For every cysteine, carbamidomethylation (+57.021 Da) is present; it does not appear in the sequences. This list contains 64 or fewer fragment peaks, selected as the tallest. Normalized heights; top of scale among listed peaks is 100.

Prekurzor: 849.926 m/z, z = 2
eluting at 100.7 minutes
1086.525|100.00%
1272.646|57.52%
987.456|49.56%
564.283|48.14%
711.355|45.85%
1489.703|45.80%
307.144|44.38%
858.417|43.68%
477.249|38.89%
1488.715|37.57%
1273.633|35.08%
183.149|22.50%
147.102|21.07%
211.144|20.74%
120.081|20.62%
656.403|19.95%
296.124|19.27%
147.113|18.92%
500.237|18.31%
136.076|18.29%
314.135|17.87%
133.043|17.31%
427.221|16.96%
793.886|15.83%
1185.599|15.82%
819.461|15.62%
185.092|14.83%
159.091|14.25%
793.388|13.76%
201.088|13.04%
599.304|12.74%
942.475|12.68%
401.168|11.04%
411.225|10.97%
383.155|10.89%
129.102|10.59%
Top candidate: LPSESVVEFFSGLCK - almost certain, 99%
Explained intensity: 77%
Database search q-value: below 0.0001
Source protein: SEC7 domain-containing protein (LOC101256162, A0A3Q7J639)
Species: Solanum lycopersicum
Neutral mass: 1697.837 Da
Stretches of unproven order: S3-E4, G12-L13
Annotation: 1086.525 y9, 1272.646 y11, 987.456 y8, 564.283 y5, 711.355 y6, 307.144 y2, 858.417 y7, 477.249 y4, 1488.715 y13, 183.149 a2, 211.144 b2, 120.081 imm(F), 296.124 internal-PSE-H2O, 147.113 y1, 500.237 internal-PSESV, 314.135 internal-PSE, 133.043 imm(C(cam)), 427.221 b4, 793.886 y14^2+ isotope, 1185.599 y10, 185.092 internal-PS, 793.388 y14^2+, 599.304 internal-PSESVV, 401.168 internal-PSES, 129.102 y1-H2O

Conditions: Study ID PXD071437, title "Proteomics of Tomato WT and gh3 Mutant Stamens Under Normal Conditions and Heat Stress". This one is from Solanum lycopersicum. Proteomes of tomato Micro-Tom wild type and gh3 mutant stamens are compared. Stamens from 10 mm buds were sampled under normal conditions and after 5 days of heat stress. The design tests genotype and heat effects. Recorded for this sample: strain: Micro-Tom; material: stamens from 10 mm floral buds. Digestion enzyme: trypsin. The experiment used Q Exactive as its mass spectrometer.